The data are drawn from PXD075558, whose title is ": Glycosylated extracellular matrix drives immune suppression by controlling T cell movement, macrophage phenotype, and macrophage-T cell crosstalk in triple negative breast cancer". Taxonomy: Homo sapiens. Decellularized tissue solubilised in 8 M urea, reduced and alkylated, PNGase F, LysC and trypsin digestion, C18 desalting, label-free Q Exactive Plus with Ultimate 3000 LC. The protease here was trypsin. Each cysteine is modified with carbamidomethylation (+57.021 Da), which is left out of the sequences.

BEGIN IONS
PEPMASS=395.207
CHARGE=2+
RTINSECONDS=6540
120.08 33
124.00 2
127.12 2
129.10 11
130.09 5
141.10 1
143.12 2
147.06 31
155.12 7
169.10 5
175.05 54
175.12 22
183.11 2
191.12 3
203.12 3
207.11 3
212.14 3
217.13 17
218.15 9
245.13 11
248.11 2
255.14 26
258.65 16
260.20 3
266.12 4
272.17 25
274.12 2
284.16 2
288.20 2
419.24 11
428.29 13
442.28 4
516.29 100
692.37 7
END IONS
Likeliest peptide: MAAPMLR (prob. 60%); alternatively NGTPFPR at M+1 (prob. 10%)
More than one peptide fits the precursor and some of the fragments.
Marked peaks, taking the likeliest candidate: 175.12 is y1, 258.65 is y4++, 274.12 is b3, 288.20 is y2, 419.24 is y3, 516.29 is y4